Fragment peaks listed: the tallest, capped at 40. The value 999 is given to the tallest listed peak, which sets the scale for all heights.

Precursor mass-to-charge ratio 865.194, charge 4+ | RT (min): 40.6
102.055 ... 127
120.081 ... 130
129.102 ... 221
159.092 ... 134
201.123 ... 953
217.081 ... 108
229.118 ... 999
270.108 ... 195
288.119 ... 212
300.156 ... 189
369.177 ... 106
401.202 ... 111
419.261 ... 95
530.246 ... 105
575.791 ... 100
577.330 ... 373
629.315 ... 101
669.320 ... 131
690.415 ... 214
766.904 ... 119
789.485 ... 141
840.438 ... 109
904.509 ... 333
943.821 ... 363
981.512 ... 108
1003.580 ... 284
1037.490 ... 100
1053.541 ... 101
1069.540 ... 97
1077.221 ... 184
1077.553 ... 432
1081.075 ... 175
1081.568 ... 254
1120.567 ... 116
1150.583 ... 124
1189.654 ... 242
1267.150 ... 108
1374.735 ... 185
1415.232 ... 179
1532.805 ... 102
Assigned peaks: 229.118 b2 | 201.123 a2 | 1077.553 y32^3+i | 577.330 y6 | 943.821 y28^3 | 904.509 y9 | 1003.580 y10 | 1081.568 y21^2+i | 1189.654 y11 | 129.102 y1-18 | 690.415 y7 | 288.119 EAS internal | 270.108 DPG internal | 300.156 b3 | 1374.735 y13 | 1077.221 y32^3 | 1415.232 y28^2 | 1081.075 y21^2 | 789.485 y8 | 159.092 immonium W | 120.081 immonium F | 102.055 immonium E | 766.904 y15^2 | 401.202 ASEL internal | 840.438 y16^2 | 217.081 SE internal | 981.512 y29^3 | 369.177 b4-18 | 1532.805 y15 | 629.315 b6 | 1053.541 y31^3 | 419.261 y4
Peptide call: VEASELPAEGAKDPGVDLFSAGQWVDVIGTSKGK
Estimated confidence: 90%
PTMs: none
Elemental formula: C153H241N39O52
Theoretical neutral mass: 3456.7413 Da
Intensity explained: 90%
Bond coverage: 15 of 33
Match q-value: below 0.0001
Source protein: Large ribosomal subunit protein uL3 (rplC, B2UMU0)
Position in protein: 86-119
Taxon: Akkermansia muciniphila

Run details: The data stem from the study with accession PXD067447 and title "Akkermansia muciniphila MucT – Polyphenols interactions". Sample origin: Akkermansia muciniphila ATCC BAA-835. Recorded for this sample: strain: MucT (ATCC BAA-835); material: cells; medium: basal medium; treatment: vehicle control; time: 21 h. Peptides were generated by digestion with trypsin. Recorded with HCD fragmentation (instrument: Orbitrap Exploris 480).